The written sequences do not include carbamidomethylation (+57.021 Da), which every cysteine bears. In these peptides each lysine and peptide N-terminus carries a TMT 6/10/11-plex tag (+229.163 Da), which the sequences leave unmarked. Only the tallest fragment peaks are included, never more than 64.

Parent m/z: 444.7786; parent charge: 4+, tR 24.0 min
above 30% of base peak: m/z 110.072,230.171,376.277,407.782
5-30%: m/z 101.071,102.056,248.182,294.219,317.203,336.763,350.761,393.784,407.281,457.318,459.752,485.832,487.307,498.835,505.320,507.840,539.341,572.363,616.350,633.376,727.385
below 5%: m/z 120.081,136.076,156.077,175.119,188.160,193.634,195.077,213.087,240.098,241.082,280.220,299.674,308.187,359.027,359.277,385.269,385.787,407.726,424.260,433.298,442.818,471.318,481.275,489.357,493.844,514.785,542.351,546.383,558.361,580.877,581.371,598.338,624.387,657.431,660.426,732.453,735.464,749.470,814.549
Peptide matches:
1) KLNVTEQEK	secure
Modified residues: only the fixed ones
Precursor mass error: +5.1 ppm
Bond coverage: 8 of 8
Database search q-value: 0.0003
Taxon: Homo sapiens
Neutral mass: 1775.085 Da
Interpreted peaks: 101.071 = imm. Q; 102.056 = imm. E; 230.171 = cleaved tag; 294.219 = b1^2; 308.187 = y3-H2O^2; 350.761 = b2^2; 376.277 = y1; 407.782 = b3^2; 457.318 = b4^2; 487.307 = y2-H2O; 498.835 = b5-H2O^2; 505.320 = y2; 507.840 = b5^2; 572.363 = b6^2; 616.350 = y3-NH3; 633.376 = y3

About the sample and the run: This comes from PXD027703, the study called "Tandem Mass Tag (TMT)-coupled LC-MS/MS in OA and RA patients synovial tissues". Origin (species): Homo sapiens. Sample conditions: run type: fraction series; material: synovial tissue; mixed groups: rheumatoid arthritis pools and osteoarthritis pools; extract: high pH reversed-phase peptide fraction. Protein digestion was performed with trypsin. Spectra were recorded on Q Exactive using HCD fragmentation.